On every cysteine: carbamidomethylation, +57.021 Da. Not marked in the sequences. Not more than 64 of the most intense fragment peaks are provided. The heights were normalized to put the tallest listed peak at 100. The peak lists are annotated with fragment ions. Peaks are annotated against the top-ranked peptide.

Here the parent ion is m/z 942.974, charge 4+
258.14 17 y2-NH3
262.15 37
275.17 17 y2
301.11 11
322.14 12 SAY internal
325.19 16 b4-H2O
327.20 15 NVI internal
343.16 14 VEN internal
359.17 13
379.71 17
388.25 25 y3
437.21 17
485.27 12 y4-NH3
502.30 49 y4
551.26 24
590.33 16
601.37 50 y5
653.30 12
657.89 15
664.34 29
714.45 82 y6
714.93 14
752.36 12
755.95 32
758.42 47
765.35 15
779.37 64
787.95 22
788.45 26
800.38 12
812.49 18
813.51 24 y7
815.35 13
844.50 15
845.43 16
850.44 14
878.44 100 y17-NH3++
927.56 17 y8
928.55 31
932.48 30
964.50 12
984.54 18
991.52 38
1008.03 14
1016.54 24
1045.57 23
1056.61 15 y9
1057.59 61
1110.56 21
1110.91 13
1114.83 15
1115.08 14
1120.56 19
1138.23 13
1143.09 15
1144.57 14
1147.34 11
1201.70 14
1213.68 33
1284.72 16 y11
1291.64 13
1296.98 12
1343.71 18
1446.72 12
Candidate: AISAYMVDTGDTELTVLKSGAEGSSEVENVIVNLQK via the M+1 peak
Certainty: 25%
Lower-ranked matches: AISAYMVDTGDTELTVLKSGAEGSSEVEN(deam)VIVNLQK - 15%; anything else - 60%
The extra dalton could be deamidation or an isotope peak.
Observed mass: 3767.867 Da (M+1 peak)

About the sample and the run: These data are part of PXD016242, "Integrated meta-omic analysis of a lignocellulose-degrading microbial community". Sample details: organism: SEM1b microbial consortium (Ruminiclostridium thermocellum, Coprothermobacter proteolyticus, Methanothermobacter thermautotrophicus and others); material: cells from culture; medium: spruce cellulose medium; time: 13 h. Proteins were cut into peptides with trypsin. Spectra were acquired by HCD fragmentation; the instrument was Q Exactive.